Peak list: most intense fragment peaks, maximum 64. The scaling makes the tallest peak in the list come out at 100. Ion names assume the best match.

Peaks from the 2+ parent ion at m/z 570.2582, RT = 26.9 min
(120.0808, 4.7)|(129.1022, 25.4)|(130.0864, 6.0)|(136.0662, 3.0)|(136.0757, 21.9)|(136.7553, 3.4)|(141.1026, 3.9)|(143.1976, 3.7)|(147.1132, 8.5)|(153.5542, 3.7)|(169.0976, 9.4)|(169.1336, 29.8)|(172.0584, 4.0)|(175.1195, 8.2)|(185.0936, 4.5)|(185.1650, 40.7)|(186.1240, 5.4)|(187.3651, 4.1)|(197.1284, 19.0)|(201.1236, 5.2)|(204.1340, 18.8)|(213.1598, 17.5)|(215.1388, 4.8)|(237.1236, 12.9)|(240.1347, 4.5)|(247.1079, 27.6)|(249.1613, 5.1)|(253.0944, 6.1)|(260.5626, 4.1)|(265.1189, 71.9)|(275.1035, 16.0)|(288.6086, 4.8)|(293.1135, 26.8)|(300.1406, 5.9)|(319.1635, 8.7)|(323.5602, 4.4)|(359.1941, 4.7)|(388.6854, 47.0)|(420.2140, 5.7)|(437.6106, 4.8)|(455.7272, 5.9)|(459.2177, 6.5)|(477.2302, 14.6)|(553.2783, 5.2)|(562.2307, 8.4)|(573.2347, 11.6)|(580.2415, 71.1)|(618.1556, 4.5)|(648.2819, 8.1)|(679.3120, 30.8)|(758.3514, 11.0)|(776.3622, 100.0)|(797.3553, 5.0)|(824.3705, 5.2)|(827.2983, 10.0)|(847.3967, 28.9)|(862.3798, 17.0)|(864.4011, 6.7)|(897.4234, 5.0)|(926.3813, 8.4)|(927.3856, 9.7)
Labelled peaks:
| m/z | ion |
|---|---|
| 147.1132 | y1 +K |
| 204.1340 | y2 +G |
| 319.1635 | y3 +D |
| 420.2140 | y4 +T |
| 477.2302 | y5 +G |
| 580.2415 | y6 +C |
| 679.3120 | y7 +V |
| 776.3622 | y8 +P |
| 388.6854 | y8^2 |
| 847.3967 | y9 +A |
| 293.1135 | b2 +EY |
| 129.1022 | y1-18 |
| 130.0864 | y1-17 |
| 186.1240 | y2-18 |
| 459.2177 | y5-18 |
| 562.2307 | y6-18 |
| 758.3514 | y8-18 |
| 275.1035 | b2-18 |
| 265.1189 | a2 |
| 141.1026 | int(AP-28) |
| 169.0976 | int(AP) |
| 169.1336 | int(PV-28) |
| 197.1284 | int(PV) |
| 300.1406 | int(PVC) |
| 573.2347 | int(PVCGTD) |
| 136.0757 | imm Y |
Ranking: {"EYAPVCGTDGK": "99%"}
Error: +4.7 ppm | Explained intensity: 69% | Bond coverage: 9 of 10 | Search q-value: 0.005 | Residues the ladder does not order: E1-Y2

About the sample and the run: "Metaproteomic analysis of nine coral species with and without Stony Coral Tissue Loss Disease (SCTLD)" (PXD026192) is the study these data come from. Conditions of this sample: organism: Colpophyllia natans; material: coral nubbin (tissue with skeleton). Digestion enzyme: trypsin. The peptides were measured on Orbitrap Fusion Lumos.